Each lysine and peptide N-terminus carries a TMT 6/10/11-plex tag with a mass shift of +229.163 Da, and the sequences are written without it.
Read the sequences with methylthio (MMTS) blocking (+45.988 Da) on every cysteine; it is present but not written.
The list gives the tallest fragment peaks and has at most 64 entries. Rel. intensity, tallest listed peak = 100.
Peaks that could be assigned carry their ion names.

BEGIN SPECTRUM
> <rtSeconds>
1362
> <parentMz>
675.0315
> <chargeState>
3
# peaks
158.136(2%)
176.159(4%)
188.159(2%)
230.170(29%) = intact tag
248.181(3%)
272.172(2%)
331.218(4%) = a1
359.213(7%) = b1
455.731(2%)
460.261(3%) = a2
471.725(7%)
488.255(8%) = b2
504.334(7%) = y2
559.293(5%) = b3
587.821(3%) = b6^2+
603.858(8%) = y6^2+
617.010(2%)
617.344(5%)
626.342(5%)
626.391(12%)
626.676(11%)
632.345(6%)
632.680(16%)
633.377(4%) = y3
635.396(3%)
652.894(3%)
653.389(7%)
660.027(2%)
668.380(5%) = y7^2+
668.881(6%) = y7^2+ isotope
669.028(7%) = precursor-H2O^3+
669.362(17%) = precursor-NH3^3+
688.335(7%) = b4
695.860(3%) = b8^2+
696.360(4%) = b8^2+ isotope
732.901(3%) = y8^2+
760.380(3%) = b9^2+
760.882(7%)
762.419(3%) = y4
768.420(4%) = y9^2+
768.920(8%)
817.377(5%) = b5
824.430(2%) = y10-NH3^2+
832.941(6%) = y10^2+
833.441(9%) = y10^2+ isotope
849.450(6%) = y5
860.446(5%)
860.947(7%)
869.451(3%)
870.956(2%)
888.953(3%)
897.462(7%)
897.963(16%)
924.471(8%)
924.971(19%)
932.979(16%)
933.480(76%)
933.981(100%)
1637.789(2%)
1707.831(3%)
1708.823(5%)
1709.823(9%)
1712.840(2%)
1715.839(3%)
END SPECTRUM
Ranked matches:
1) EEAEEKSEEKQ: 99%
Calculated monoisotopic mass: 2022.0726 Da
Error: +0.1 ppm
Intensity explained: 30%
Backbone bonds with an ion: 9 of 10
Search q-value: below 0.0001
From protein: Ran-specific GTPase-activating protein (Ranbp1, P34022)
Species: Mus musculus
Stretches of unproven order: K10-Q11

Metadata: The specimen is from Mus musculus. Sample conditions: strain: C57BL/6J; material: quadriceps muscle; extract: TiO2 phosphopeptide enrichment (acetyl-lysine flow-through); sex: female; mixed groups: young, aged, aged + Corylin, pooled reference. The enzyme used for digestion was trypsin. MS/MS acquired on Orbitrap Fusion Lumos.